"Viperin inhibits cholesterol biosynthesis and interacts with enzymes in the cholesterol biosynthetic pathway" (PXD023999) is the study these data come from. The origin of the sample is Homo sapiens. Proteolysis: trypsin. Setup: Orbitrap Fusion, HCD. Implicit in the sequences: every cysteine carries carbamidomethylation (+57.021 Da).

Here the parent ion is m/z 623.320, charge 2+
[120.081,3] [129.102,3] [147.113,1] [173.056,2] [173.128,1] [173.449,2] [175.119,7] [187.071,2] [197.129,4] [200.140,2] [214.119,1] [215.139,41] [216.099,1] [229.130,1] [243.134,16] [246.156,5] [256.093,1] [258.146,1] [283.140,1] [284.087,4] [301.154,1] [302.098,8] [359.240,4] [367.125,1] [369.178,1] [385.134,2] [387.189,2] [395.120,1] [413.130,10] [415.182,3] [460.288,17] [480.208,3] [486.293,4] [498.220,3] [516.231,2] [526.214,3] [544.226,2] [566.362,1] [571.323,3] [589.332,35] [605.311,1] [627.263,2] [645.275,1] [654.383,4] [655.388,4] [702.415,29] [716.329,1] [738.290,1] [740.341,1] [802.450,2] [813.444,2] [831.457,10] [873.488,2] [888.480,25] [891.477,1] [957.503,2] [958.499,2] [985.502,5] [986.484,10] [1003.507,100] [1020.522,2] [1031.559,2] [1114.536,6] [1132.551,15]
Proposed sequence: LEN[+0.9840]GEIETIAR 99%
Calculated monoisotopic mass: 1244.6248 Da
Share of listed intensity explained: 82%
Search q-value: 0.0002
From protein: Adipocyte plasma membrane-associated protein (APMAP, Q9HDC9)
Taxon: Homo sapiens
Measured neutral mass: 1244.625 Da
Residues the ladder does not order: none
Fragment annotation: 173.06 -> internal N[+0.9840]G; 175.12 -> y1; 187.07 -> internal GE; 215.14 -> a2; 229.13 -> y2-NH3; 243.13 -> b2; 246.16 -> y2; 284.09 -> internal EN[+0.9840]G-H2O; 302.10 -> internal EN[+0.9840]G; 359.24 -> y3; 387.19 -> a4; 415.18 -> b4; 460.29 -> y4; 516.23 -> a5; 526.21 -> b5-H2O; 544.23 -> b5; 571.32 -> y5-H2O; 589.33 -> y5; 702.42 -> y6; 813.44 -> y7-H2O; 831.46 -> y7; 888.48 -> y8; 985.50 -> y9-H2O; 986.48 -> y9-NH3; 1003.51 -> y9; 1114.54 -> y10-H2O; 1132.55 -> y10